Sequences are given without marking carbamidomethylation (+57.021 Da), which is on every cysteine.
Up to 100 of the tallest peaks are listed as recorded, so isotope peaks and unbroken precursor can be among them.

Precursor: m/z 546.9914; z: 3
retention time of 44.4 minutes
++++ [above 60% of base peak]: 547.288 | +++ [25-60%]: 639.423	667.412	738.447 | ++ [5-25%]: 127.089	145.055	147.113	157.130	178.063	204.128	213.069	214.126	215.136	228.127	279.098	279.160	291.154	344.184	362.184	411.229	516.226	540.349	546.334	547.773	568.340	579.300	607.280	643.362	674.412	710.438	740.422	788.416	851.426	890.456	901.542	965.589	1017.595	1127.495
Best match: GRVAIAVAINQAIASGK
Assignment confidence: near certain, 99%
PTMs: none
Precursor error: -3.2 ppm
Matched intensity: 45%
Backbone bonds with an ion: 10 of 16
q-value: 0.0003
Observed mass: 1637.952 Da
Labelled peaks:
738.447	b8
667.412	b7
639.423	a7
540.349	a6
788.416	y8
568.340	b6
901.542	y9
344.184	y4-H2O
291.154	y3
362.184	y4
965.589	b10
204.128	y2
145.055	int(SG)
147.113	y1
214.126	b2
228.127	int(IN)

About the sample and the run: Digestion was done with trypsin.